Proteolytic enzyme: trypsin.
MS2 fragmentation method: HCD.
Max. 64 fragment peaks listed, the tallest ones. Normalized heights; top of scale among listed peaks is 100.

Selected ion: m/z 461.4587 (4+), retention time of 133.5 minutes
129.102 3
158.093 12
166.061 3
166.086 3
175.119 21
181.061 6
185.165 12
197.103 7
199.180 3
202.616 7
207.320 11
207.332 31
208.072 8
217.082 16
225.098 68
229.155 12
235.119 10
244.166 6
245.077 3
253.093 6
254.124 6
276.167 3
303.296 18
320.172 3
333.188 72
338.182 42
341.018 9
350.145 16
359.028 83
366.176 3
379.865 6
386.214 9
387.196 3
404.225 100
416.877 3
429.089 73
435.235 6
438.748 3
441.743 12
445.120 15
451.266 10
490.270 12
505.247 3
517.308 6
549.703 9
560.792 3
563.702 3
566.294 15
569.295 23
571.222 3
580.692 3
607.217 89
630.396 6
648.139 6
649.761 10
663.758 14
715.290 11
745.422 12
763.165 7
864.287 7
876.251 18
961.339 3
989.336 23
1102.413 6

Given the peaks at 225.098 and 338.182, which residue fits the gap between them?
The gap amounts to 113.084; the matching residue is leucine or isoleucine (L/I) at residue mass 113.084.

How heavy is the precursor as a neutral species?
(m/z − 1.00728) × 4 = 1841.806 Da.

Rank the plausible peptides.
SHLLDC(mmts)C(mmts)PHDILAGTR
Posterior probability: 99%

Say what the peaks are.
158.09 is y1-NH3 | 175.12 is y1 | 197.10 is a2 | 202.62 is y4++ | 225.10 is b2 | 235.12 is internal PH | 253.09 is internal HD | 276.17 is y2 | 320.17 is b3-H2O | 333.19 is y3 | 338.18 is b3 | 350.15 is internal PHD | 366.18 is internal HDI | 386.21 is y4-H2O | 387.20 is y4-NH3 | 404.23 is y4 | 441.74 is y8++ | 451.27 is b4 | 490.27 is y9++ | 517.31 is y5 | 549.70 is b9++ | 566.29 is b5 | 607.22 is b10++ | 630.40 is y6 | 663.76 is b11++ | 715.29 is b6 | 745.42 is y7 | 864.29 is b7 | 961.34 is b8

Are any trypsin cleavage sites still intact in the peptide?
No, none.

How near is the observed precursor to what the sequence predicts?
Calc. m/z 461.4584, error +0.6 ppm.

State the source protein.
Putative RNA-binding protein Luc7-like 1 (Luc7l, Q9CYI4), residues 38 to 53.

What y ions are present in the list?
y1, y2, y3, y4, y5, y6, y7, y8 and y9.